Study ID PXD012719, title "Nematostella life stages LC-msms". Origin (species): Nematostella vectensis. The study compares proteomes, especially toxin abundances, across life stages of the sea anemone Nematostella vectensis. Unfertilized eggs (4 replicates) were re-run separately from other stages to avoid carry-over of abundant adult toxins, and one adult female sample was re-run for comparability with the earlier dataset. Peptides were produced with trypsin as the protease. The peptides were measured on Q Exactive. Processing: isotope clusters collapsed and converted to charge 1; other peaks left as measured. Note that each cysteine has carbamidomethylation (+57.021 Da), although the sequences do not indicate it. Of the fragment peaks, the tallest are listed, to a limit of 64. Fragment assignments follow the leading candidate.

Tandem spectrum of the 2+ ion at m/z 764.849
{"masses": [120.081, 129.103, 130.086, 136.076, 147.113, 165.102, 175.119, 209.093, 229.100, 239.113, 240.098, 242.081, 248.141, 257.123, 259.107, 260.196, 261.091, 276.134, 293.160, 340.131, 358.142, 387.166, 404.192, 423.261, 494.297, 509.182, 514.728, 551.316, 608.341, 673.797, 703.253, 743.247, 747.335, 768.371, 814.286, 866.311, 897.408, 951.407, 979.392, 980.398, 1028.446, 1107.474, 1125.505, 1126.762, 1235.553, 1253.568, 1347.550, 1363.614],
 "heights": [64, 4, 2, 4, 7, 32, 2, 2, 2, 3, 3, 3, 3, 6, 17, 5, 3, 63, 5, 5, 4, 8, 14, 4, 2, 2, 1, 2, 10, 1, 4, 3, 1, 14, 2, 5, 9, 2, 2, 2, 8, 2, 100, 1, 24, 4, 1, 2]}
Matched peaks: 120.081 (imm(F)), 129.103 (y1-18), 130.086 (y1-17), 136.076 (imm(Y)), 147.113 (y1), 229.100 (internal PM), 248.141 (a2), 257.123 (internal QQ), 259.107 (b2-17), 260.196 (y2), 261.091 (internal ME), 276.134 (b2), 340.131 (internal PME-18), 358.142 (internal PME), 387.166 (b3-17), 404.192 (b3), 423.261 (y3), 494.297 (y4), 514.728 (y9^2+), 551.316 (y5), 608.341 (y6), 768.371 (y7), 897.408 (y8), 1028.446 (y9), 1125.505 (y10), 1235.553 (y11-18), 1253.568 (y11), 1363.614 (y12-18)
Ranking:
1. FQQPMECGGAYLK [very high]
Mods: only the fixed ones; Calculated mass: 1527.6850 Da; Share of listed intensity explained: 83%; Bond coverage: 11 of 12; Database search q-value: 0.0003; Taxon: Nematostella vectensis